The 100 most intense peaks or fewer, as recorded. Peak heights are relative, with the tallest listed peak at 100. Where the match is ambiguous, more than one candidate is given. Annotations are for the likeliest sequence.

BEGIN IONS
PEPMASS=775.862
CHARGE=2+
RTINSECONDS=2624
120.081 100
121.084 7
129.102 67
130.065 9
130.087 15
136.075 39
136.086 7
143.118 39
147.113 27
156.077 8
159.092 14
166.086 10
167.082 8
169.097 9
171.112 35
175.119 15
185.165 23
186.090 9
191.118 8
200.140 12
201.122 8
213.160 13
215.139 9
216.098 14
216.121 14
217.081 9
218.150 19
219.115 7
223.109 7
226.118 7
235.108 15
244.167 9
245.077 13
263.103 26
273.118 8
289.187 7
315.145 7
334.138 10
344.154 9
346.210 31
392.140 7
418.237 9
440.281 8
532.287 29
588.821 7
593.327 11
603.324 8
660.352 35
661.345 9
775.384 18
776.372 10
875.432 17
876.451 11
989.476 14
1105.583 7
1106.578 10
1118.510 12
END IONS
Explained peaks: 147.113: y1, 218.150: y2, 289.187: y3, 346.210: y4, 532.287: y5, 603.324: y6, 660.352: y7, 875.432: y9, 989.476: y10, 1118.510: y11, 171.112: b2, 129.102: y1-H2O, 130.087: y1-NH3, 200.140: y2-H2O, 201.122: y2-NH3, 143.118: a2, 216.098: SQ internal, 217.081: DE-CO internal, 235.108: FD-CO internal, 245.077: DE internal, 263.103: FD internal, 273.118: SQG internal, 315.145: GAW internal, 334.138: AFD internal, 344.154: SQGA internal, 120.081: imm(F), 159.092: imm(W), 121.084: imm(F) 13C
Candidate peptides:
- VAFDENSQGAWGAAK (confidence 0.99)
Modifications: none
Formula: C68H99N19O23
Explained intensity: 66%
Backbone bonds with an ion: 11 of 14
Protein match: Allergen Asp f 4 (AFUA_2G03830, O60024)
Termini: one end was not made by the enzyme
Order taken from the database: V1-A2, F3-D4, S7-Q8

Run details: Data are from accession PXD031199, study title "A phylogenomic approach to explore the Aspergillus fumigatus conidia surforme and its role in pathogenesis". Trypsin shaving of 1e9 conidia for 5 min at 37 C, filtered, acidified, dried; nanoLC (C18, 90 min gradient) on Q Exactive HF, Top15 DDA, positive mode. Recorded for this sample: material: conidial surface peptides (trypsin shaving); medium: potato dextrose agar. The enzyme used for digestion was trypsin. Spectra from Q Exactive HF.